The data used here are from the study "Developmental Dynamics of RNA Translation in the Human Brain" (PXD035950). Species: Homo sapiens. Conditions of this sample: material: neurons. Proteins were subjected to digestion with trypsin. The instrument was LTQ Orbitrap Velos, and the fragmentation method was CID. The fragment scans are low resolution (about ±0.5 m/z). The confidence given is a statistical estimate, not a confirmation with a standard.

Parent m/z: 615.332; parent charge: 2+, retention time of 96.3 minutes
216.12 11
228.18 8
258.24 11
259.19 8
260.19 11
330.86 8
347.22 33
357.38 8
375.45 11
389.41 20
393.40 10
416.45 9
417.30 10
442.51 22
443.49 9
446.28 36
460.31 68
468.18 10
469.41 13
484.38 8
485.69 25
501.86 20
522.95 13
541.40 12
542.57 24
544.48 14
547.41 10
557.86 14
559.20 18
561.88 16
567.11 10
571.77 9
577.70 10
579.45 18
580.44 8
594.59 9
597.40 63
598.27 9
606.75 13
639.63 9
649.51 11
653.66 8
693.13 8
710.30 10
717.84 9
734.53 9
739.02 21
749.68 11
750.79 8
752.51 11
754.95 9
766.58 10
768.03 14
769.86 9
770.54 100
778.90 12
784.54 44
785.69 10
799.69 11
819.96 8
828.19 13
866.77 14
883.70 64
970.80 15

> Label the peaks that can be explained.
- 260.19: y2 +QL
- 460.31: y4 +IS
- 784.54: y7 +PNI
- 446.28: b4
- 770.54: b7 +PNI
- 883.70: b8 +I
- 752.51: b7-H2O
- 347.22: y3 or a3
- 785.69: y7 isotope

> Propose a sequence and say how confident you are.
C(+71.04)SLAPNIISQL (high)

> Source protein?
Peroxiredoxin-5, mitochondrial (PRDX5, P30044), residues 204 to 214.

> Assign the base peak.
The annotation at m/z 770.54 is b7, which stands for the first 7 residues (CSLAPNI), charge 1+.

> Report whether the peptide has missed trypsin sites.
None present.